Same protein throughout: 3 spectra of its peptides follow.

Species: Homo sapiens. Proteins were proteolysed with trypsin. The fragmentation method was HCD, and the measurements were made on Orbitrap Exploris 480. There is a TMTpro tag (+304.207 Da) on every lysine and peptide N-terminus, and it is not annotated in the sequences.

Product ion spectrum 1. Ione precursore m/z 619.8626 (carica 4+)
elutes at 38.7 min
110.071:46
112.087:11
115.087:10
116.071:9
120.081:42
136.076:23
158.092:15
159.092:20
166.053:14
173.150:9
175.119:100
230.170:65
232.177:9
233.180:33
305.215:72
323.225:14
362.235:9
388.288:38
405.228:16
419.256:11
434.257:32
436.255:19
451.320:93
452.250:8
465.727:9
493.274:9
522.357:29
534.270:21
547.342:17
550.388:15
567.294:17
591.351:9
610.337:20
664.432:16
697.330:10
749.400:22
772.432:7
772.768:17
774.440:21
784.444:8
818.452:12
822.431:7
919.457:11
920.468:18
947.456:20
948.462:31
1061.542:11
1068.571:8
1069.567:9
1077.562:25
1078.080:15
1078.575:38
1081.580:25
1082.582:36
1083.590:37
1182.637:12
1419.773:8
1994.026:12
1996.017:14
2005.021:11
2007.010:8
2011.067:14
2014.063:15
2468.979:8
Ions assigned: 175.119: y1, 405.228: y3, 534.270: y4, 1182.637: y7, 434.257: b1, 547.342: b2, 749.400: b4, 591.351: b5(2+), 158.092: y1-NH3, 822.431: internal KEEM, 112.087: R-NH3 immonium, 305.215: intact tag
Peptide: EISDKISKEEMVR
ID confidence: high, 99%

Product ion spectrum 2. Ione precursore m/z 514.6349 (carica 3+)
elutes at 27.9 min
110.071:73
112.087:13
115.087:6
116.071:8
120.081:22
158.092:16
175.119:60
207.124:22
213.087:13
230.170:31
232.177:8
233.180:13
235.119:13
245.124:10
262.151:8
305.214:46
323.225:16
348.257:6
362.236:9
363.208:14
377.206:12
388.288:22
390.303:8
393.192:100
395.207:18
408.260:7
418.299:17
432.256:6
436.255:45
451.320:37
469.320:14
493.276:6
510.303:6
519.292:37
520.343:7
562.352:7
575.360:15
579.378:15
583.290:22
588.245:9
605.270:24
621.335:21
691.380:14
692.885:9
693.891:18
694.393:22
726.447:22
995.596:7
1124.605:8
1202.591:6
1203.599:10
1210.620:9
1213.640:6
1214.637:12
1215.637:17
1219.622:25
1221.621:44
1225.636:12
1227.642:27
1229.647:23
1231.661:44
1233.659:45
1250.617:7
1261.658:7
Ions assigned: 175.119: y1, 262.151: y2, 393.192: y3, 605.270: y5, 519.292: y6(2+), 1124.605: y7, 418.299: b1, 469.320: b3(2+), 575.360: b5(2+), 158.092: y1-NH3, 245.124: y2-NH3, 588.245: y5-NH3, 390.303: a1, 112.087: R-NH3 immonium, 305.214: intact tag
Peptide: ISKPDMSR
ID confidence: high, 99%

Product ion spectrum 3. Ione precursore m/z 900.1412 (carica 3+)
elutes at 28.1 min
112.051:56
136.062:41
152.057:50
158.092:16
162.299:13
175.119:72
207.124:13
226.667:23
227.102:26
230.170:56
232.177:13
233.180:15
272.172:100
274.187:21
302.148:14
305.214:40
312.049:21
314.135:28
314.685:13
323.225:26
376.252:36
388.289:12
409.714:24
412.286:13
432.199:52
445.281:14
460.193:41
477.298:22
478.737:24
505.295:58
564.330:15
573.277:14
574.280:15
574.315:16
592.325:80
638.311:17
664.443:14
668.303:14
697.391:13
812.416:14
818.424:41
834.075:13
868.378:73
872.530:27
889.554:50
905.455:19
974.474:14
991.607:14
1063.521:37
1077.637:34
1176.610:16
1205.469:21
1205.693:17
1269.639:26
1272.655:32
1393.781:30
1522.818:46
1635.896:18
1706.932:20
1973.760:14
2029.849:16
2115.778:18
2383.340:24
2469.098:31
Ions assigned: 175.119: y1, 664.443: y3, 889.554: y5, 445.281: y5(2+), 1077.637: y7, 1205.693: y8, 1393.781: y10, 697.391: y10(2+), 1522.818: y11, 1635.896: y12, 1706.932: y13, 376.252: b1, 505.295: b2, 592.325: b3, 818.424: b5, 905.455: b6, 1063.521: b8, 1176.610: b9, 158.092: y1-NH3, 872.530: y5-NH3, 574.315: b3-H2O, 974.474: b7-H2O, 477.298: a2, 564.330: a3, 314.135: internal ESP, 305.214: intact tag
Peptide: AESPESSAIESTQSTPQKGR
ID confidence: high, 99%

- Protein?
  Sister chromatid cohesion protein PDS5 homolog B (PDS5B, Q9NTI5).

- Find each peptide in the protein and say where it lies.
  EISDKISKEEMVR (21-33), ISKPDMSR (870-877), AESPESSAIESTQSTPQKGR (1356-1375).

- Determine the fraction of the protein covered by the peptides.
  Out of 1447 residues, 41; that is 3%.